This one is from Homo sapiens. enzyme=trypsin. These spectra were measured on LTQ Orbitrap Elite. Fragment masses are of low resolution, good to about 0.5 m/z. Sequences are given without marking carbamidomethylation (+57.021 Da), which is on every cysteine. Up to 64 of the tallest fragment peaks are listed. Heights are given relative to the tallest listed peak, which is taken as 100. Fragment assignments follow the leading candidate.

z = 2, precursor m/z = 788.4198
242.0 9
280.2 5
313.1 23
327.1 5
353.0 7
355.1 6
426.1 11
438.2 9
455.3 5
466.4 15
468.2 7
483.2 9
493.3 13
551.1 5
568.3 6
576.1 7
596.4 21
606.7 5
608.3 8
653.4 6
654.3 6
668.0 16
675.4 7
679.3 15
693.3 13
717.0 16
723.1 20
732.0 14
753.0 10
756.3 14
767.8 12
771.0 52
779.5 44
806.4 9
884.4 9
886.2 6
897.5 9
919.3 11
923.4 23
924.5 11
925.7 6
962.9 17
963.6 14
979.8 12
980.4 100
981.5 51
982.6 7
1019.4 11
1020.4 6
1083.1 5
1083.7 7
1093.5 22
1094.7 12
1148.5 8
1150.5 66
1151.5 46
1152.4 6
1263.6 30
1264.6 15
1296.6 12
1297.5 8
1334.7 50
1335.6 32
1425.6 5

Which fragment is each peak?
242.0 (b2); 280.2 (y2); 313.1 (b3); 426.1 (b4); 455.3 (a5); 466.4 (b5-NH3); 483.2 (b5); 493.3 (y4); 568.3 (a6); 596.4 (b6); 653.4 (b7); 668.0 (y12 2+); 679.3 (y5); 732.0 (y13 2+); 779.5 (precursor-H2O 2+); 897.5 (b9); 923.4 (y7); 924.5 (y7 13C); 980.4 (y8); 981.5 (y8 13C); 1083.7 (b10); 1093.5 (y9); 1094.7 (y9 13C); 1150.5 (y10); 1151.5 (y10 13C); 1263.6 (y11); 1264.6 (y11 13C); 1296.6 (b12); 1297.5 (b12 13C); 1334.7 (y12); 1335.6 (y12 13C); 1425.6 (b13)

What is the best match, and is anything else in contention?
IQALGLGEDWNVEK[Label:2H(4)]
P(correct): 0.99
Could also be: -

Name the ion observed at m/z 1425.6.
The peak at m/z 1425.6 is b13: the first 13 residues (IQALGLGEDWNVE), charge 1+.

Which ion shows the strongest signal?
Peak m/z 980.4 -> y8: the last 8 residues (GEDWNVEK), charge 1+.

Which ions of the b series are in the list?
b2, b3, b4, b5, b6, b7, b9, b10, b12 and b13.